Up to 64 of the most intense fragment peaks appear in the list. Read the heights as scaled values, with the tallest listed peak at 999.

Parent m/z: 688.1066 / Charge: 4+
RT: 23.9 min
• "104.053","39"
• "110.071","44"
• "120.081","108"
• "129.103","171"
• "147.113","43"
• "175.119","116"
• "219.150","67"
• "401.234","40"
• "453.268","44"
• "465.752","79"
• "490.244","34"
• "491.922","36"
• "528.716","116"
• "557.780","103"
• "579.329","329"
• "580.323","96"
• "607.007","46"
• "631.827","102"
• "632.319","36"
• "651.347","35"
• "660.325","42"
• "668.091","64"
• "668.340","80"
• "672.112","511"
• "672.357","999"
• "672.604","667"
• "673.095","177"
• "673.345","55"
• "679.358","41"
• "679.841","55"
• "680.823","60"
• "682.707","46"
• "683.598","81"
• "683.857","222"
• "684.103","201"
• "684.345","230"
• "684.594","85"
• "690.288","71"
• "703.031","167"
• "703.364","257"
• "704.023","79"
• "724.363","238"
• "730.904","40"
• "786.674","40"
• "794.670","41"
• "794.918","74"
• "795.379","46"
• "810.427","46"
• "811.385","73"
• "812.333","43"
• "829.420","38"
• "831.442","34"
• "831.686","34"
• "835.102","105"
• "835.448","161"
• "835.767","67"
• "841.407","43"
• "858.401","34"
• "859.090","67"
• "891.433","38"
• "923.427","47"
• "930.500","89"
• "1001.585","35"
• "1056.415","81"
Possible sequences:
- PIRPDERDYM[Oxidation]AQINEAKEFVRR (prob. 0.90)
Elemental formula: C118H189N37O37S | Monoisotopic mass: 2748.3766 Da | Explained intensity: 22% | Source protein: Purine nucleoside phosphorylase (DEACI_2543, A0A8S0W8U4) | Location: 2-23 | Taxon: Acididesulfobacillus acetoxydans | Stretches of unproven order: P1-D5, E6-D8, Y9-M10, Q12-N14, A16-R21
Peaks accounted for:
104.053	immonium M
120.081	immonium F
175.119	y1
453.268	y7^2+
490.244	b8^2+
579.329	b5
680.823	b11^2+
683.598	precursor-H2O^4+
683.857	precursor-NH3^4+
684.103	precursor-NH3^4+ 13C
724.363	y17^3+
730.904	y12^2+
858.401	b14^2+
859.090	b21^3+

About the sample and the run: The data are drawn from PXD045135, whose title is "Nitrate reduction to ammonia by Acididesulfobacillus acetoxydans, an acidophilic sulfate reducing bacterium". Sample from Acididesulfobacillus acetoxydans. Recorded for this sample: strain: DSM 29876; material: cells; medium: anoxic basal medium with glycerol and yeast extract; time: mid-exponential phase; treatment: sulfate as electron acceptor (20 mM sulfate). The proteins underwent trypsin digestion. Acquired on Orbitrap Exploris 480 with HCD.